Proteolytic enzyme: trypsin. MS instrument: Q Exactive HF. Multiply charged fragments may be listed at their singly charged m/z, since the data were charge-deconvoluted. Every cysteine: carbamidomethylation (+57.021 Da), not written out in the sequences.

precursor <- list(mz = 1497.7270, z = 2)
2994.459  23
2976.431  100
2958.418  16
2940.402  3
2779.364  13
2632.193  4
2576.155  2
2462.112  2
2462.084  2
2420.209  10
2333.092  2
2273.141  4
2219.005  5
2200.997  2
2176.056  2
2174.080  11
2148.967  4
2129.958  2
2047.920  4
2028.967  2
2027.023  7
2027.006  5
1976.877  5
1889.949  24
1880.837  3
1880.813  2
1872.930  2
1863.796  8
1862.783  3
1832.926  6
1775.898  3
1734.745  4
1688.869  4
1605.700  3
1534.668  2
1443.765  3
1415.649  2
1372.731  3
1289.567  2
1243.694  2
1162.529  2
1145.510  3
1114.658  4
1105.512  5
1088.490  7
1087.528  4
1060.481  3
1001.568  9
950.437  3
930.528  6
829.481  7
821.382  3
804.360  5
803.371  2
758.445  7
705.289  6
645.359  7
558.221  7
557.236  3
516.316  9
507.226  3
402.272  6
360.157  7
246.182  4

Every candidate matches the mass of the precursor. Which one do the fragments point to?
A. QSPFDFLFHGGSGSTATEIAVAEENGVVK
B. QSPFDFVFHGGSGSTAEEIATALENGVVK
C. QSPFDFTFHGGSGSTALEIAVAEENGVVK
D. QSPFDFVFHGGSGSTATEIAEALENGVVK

Answer B: QSPFDFVFHGGSGSTAEEIATALENGVVK.

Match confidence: 99%
Fragment ions:
| m/z | ion |
|---|---|
| 246.18 | y2 |
| 360.16 | PFD internal |
| 402.27 | y4 |
| 507.23 | PFDF internal |
| 516.32 | y5 |
| 557.24 | b5-H2O |
| 558.22 | b5-NH3 |
| 645.36 | y6 |
| 705.29 | b6-NH3 |
| 758.45 | y7 |
| 803.37 | b7-H2O |
| 804.36 | b7-NH3 |
| 821.38 | b7 |
| 829.48 | y8 |
| 930.53 | y9 |
| 950.44 | b8-H2O |
| 1001.57 | y10 |
| 1088.49 | b9-NH3 |
| 1105.51 | b9 |
| 1114.66 | y11 |
| 1145.51 | b10-NH3 |
| 1162.53 | b10 |
| 1243.69 | y12 |
| 1289.57 | b12-NH3 |
| 1372.73 | y13 |
| 1443.77 | y14 |
| 1534.67 | b15-NH3 |
| 1605.70 | b16-NH3 |
| 1688.87 | y17 |
| 1734.75 | b17-NH3 |
| 1775.90 | y18 |
| 1832.93 | y19 |
| 1862.78 | b18-H2O |
| 1863.80 | b18-NH3 |
| 1872.93 | y20-NH3 |
| 1880.81 | b18 |
| 1889.95 | y20 |
| 1976.88 | b19-NH3 |
| 2027.01 | y21 |
| 2047.92 | b20-NH3 |
| 2148.97 | b21-NH3 |
| 2174.08 | y22 |
| 2219.01 | b22-H2O |
| 2273.14 | y23 |
| 2333.09 | b23-NH3 |
| 2420.21 | y24 |
| 2462.11 | b24-NH3 |
| 2576.16 | b25-NH3 |
| 2632.19 | b26-H2O |
| 2779.36 | y27 |
| 2994.46 | p |